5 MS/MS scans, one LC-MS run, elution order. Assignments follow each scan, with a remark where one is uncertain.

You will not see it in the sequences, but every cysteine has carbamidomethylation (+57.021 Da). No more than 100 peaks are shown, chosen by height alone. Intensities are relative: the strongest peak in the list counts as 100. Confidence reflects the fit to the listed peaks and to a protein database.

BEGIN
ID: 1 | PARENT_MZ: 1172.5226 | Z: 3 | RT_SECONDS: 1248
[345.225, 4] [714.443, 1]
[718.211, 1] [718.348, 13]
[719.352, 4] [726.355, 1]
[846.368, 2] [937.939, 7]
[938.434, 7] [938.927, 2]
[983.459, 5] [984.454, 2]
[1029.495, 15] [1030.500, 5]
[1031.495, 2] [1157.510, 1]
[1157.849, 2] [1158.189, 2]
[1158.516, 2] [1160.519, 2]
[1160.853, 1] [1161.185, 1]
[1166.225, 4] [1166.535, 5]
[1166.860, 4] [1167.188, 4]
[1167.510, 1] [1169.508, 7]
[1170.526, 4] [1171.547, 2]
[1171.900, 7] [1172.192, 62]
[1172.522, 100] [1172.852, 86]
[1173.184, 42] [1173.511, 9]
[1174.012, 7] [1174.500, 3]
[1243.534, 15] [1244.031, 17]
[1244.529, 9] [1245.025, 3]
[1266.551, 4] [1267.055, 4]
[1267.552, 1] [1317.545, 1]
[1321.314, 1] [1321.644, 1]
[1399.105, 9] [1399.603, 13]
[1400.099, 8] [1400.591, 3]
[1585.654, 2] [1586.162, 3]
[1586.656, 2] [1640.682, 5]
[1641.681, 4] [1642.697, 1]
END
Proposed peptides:
* GRGPTGAEAADADAGGGGGDSGGGSTRQDPVDGGGSDVAR via the M+1 peak - 0.60
What each peak is:
parent+++ isotope: 1172.522
parent+++ 2nd isotope: 1172.852
parent+++: 1172.192
parent+++ 3rd isotope: 1173.184
b29++ isotope: 1244.031
y11: 1029.495
b29++: 1243.534
y8: 718.348
b32++ isotope: 1399.603
b32++: 1399.105
b29++ 2nd isotope: 1244.529
b32++ 2nd isotope: 1400.099
y20++: 937.939
y20++ isotope: 938.434
b13: 1169.508
b11: 983.459
y11 isotope: 1030.500
b20: 1640.682
y29++ isotope: 1267.055
b20 isotope: 1641.681
y3: 345.225
y29++: 1266.551
y8 isotope: 719.352
b37++ isotope: 1586.162
b29++ 3rd isotope: 1245.025
b32++ 3rd isotope: 1400.591
b37++ 2nd isotope: 1586.656
b11 isotope: 984.454
b37++: 1585.654
y11 2nd isotope: 1031.495
y29++ 2nd isotope: 1267.552
b20 2nd isotope: 1642.697
b8: 726.355

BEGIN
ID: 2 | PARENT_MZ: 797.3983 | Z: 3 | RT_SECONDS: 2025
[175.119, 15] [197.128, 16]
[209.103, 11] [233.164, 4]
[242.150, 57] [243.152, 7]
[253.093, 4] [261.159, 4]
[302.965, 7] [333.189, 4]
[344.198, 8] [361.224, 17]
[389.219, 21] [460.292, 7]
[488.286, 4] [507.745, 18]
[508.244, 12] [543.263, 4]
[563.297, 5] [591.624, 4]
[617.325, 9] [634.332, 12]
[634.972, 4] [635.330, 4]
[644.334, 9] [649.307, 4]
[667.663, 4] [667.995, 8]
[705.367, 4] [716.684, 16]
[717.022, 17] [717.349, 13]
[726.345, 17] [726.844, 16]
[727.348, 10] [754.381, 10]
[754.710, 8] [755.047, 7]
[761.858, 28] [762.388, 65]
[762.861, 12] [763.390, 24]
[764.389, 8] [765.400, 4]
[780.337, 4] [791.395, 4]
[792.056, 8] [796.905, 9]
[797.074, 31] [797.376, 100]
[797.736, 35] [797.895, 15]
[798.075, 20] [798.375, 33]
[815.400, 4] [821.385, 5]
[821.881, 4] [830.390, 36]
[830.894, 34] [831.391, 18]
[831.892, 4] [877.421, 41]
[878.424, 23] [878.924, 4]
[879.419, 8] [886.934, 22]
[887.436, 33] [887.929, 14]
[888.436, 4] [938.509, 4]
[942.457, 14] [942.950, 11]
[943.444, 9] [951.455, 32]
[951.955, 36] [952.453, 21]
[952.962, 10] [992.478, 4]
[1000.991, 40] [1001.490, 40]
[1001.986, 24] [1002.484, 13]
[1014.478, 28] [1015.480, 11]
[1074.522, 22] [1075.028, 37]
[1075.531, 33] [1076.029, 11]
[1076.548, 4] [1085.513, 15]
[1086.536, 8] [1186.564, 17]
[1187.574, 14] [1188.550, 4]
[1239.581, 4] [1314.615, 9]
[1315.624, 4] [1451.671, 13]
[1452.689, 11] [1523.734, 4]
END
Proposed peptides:
* GALFVELHAHQTAHDGAAMVASR via the M+1 peak - 0.99
Backbone bonds with an ion: 19 of 22 | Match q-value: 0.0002 | Residues whose order the peaks leave open: G1-A2, M19-V20, A21-S22
What each peak is:
y8: 762.388
b3: 242.150
y9: 877.421
y19++: 1000.991
y19++ isotope: 1001.490
y20++ isotope: 1075.028
y16++: 830.390
y18++ isotope: 951.955
y16++ isotope: 830.894
y17++ isotope: 887.436
y20++ 2nd isotope: 1075.531
y18++: 951.455
y10: 1014.478
y15++: 761.858
y8 isotope: 763.390
y19++ 2nd isotope: 1001.986
y9 isotope: 878.424
y17++: 886.934
y20++: 1074.522
y18++ 2nd isotope: 952.453
b4: 389.219
y10++: 507.745
y16++ 2nd isotope: 831.391
y14++: 726.345
a4: 361.224
y20+++ isotope: 717.022
y12: 1186.564
y20+++: 716.684
y14++ isotope: 726.844
y1: 175.119
y11: 1085.513
y12 isotope: 1187.574
y18-H2O++: 942.457
y19++ 3rd isotope: 1002.484
y14: 1451.671
y6: 634.332
y10++ isotope: 508.244
y10 isotope: 1015.480
y18-H2O++ isotope: 942.950
y20++ 3rd isotope: 1076.029
int(HA): 209.103
y14++ 2nd isotope: 727.348
y18++ 3rd isotope: 952.962
y21+++: 754.381
b12-NH3++: 644.334
y13: 1314.615
y18-H2O++ 2nd isotope: 943.444
b6: 617.325
y9 2nd isotope: 879.419
y8 2nd isotope: 764.389
y21+++ isotope: 754.710
a5: 460.292
b3 isotope: 243.152
y21+++ 2nd isotope: 755.047
y5: 563.297
y16-H2O++: 821.385
parent-NH3+++: 791.395
b5: 488.286
y16++ 3rd isotope: 831.892
y13-NH3++: 649.307
int(HD): 253.093
int(LF): 261.159
y11++: 543.263
y8 3rd isotope: 765.400
int(LF-CO): 233.164
y16-H2O++ isotope: 821.881
y7: 705.367
b9: 938.509
y6 isotope: 635.330
y13 isotope: 1315.624
y19-NH3++: 992.478
y3: 333.189

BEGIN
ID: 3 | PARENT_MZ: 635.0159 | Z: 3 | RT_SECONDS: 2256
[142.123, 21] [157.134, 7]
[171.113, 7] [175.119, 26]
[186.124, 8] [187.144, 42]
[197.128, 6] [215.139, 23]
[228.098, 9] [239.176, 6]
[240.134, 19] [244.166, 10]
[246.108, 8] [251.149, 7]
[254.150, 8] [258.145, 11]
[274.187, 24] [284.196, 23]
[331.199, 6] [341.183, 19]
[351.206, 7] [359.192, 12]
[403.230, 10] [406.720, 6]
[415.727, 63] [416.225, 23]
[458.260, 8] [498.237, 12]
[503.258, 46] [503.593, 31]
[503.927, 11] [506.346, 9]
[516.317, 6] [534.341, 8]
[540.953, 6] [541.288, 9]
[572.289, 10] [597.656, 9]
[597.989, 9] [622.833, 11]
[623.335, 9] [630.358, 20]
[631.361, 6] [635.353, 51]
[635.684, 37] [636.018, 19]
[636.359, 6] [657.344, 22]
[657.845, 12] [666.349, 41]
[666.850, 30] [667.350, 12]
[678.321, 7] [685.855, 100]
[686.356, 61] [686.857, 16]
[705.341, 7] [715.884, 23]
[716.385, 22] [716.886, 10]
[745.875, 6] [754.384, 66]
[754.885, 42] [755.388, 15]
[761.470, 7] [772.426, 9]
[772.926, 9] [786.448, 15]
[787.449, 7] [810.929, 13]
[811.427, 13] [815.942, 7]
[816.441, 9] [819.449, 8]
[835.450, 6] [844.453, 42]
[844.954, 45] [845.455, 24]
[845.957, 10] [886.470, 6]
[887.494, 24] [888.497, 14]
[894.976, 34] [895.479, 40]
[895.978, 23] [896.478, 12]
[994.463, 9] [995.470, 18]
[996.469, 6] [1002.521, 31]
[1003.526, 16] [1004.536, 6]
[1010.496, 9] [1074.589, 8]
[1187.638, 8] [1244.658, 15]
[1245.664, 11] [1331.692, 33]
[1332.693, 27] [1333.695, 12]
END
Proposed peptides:
* ITGSLVSGGKDTGVNIEVR via the M+1 peak - 0.99
Backbone bonds with an ion: 17 of 18 | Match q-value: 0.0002 | Residues whose order the peaks leave open: G13-V14
What each peak is:
y17++ isotope: 844.954
a2: 187.144
y17++: 844.453
y13++: 666.349
y18++ isotope: 895.479
y18++: 894.976
y13: 1331.692
y9: 1002.521
y13++ isotope: 666.850
y13 isotope: 1332.693
y1: 175.119
y8: 887.494
y2: 274.187
y17++ 2nd isotope: 845.455
y18++ 2nd isotope: 895.978
y14++: 715.884
b2: 215.139
y13-H2O++: 657.344
y14++ isotope: 716.385
y5: 630.358
b4-H2O: 341.183
int(GSL-H2O): 240.134
y9 isotope: 1003.526
y7: 786.448
y12: 1244.658
y8 isotope: 888.497
y13-H2O++ isotope: 657.845
y18++ 3rd isotope: 896.478
b4: 359.192
y13++ 2nd isotope: 667.350
y13 2nd isotope: 1333.695
y12 isotope: 1245.664
y12++: 622.833
int(GSL): 258.145
y14++ 2nd isotope: 716.886
y17++ 3rd isotope: 845.957
y3: 403.230
a3: 244.166
y12++ isotope: 623.335
b9: 772.426
int(TGS-H2O): 228.098
y16++ isotope: 816.441
int(GK): 186.124
b3-H2O: 254.150
int(TGS): 246.108
y11: 1187.638
y7 isotope: 787.449
y16++: 815.942
y18-NH3++: 886.470
y5 isotope: 631.361
y9 2nd isotope: 1004.536
a4: 331.199
y4: 516.317
b2-H2O: 197.128
y17-H2O++: 835.450

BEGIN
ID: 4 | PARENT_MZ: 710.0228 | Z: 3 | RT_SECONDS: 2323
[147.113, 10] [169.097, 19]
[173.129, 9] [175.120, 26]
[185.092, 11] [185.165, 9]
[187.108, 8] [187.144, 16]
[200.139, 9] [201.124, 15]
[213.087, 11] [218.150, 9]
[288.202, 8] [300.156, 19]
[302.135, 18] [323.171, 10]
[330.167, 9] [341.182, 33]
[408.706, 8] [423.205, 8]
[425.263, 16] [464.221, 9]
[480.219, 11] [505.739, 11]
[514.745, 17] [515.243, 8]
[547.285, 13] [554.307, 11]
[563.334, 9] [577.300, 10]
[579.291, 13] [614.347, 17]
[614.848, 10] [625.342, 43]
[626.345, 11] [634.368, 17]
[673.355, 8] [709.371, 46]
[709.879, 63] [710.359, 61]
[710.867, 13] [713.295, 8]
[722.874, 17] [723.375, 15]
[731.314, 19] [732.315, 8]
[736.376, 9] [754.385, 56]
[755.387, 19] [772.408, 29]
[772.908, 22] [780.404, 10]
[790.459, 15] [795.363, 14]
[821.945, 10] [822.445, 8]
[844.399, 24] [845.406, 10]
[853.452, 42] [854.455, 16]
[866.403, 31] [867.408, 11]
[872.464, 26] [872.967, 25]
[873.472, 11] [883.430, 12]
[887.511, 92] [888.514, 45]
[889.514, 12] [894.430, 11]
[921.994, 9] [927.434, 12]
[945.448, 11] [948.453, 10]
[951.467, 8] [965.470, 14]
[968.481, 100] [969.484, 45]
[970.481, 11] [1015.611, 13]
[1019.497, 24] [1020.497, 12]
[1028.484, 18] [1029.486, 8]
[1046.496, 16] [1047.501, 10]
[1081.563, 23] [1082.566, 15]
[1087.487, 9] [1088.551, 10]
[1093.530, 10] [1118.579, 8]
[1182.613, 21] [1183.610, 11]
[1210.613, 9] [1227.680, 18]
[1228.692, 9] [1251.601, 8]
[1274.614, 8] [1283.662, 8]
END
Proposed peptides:
* GM[Oxidation]RPDGTLTTIDVEAEHLR via the M+1 peak - 0.98
Backbone bonds with an ion: 12 of 18 | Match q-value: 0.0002 | Residues whose order the peaks leave open: G1-T7
What each peak is:
y8: 968.481
y6: 754.385
y8 isotope: 969.484
y5: 625.342
y7: 853.452
y1: 175.120
b8: 844.399
y9: 1081.563
y10: 1182.613
y6 isotope: 755.387
int(VEA): 300.156
b7: 731.314
b10-H2O: 1028.484
b10-H2O++: 514.745
b10: 1046.496
y3: 425.263
y7 isotope: 854.455
y9 isotope: 1082.566
b9-H2O: 927.434
b9: 945.448
y4: 554.307
y8 2nd isotope: 970.481
y5 isotope: 626.345
y10 isotope: 1183.610
b8-CH4SO: 780.404
b10 isotope: 1047.501
b8 isotope: 845.406
y6-H2O: 736.376
b12-CH4SO: 1210.613
b9-H2O++: 464.221
int(TID): 330.167
b10-H2O isotope: 1029.486
b10-H2O++ isotope: 515.243
b12: 1274.614
y11: 1283.662
b7 isotope: 732.315
y2: 288.202

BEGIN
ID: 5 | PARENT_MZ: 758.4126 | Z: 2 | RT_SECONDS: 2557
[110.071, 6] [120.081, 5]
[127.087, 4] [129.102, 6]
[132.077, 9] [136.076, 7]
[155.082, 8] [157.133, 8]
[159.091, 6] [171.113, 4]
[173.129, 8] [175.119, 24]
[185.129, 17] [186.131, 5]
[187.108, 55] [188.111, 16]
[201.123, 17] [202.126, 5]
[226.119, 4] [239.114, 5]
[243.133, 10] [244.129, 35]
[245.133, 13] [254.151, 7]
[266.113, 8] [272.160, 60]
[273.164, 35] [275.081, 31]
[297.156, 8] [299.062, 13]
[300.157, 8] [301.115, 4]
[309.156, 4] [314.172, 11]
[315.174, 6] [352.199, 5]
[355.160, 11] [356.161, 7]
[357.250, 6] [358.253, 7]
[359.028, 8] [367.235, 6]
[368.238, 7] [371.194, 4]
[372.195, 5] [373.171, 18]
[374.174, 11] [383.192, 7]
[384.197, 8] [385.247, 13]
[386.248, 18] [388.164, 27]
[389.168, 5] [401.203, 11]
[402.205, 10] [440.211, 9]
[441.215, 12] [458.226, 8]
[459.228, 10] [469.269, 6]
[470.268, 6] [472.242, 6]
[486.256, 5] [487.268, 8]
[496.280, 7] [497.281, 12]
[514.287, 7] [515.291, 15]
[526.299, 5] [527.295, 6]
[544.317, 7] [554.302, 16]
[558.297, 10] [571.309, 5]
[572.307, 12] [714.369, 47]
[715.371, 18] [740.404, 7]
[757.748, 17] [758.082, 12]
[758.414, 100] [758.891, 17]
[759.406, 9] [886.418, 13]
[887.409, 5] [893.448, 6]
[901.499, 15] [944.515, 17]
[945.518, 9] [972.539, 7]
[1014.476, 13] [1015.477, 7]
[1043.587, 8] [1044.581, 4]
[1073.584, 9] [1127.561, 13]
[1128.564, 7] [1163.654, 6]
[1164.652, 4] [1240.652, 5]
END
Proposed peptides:
* VSGDLVSQQEILAR via the M+1 peak - 0.55
What each peak is:
b2: 187.108
b3: 244.129
y1: 175.119
y8: 944.515
b2 isotope: 188.111
b3 isotope: 245.133
y8 isotope: 945.518
y9: 1043.587
b5: 472.242
b6: 571.309
b3-H2O: 226.119

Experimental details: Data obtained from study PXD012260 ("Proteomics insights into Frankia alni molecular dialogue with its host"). The sample originates from Frankia alni ACN14a. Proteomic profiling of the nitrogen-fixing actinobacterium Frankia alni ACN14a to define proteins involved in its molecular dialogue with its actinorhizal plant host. The sample: strain: ACN14a. The digestion used trypsin. Mass spectrometer used: Q Exactive.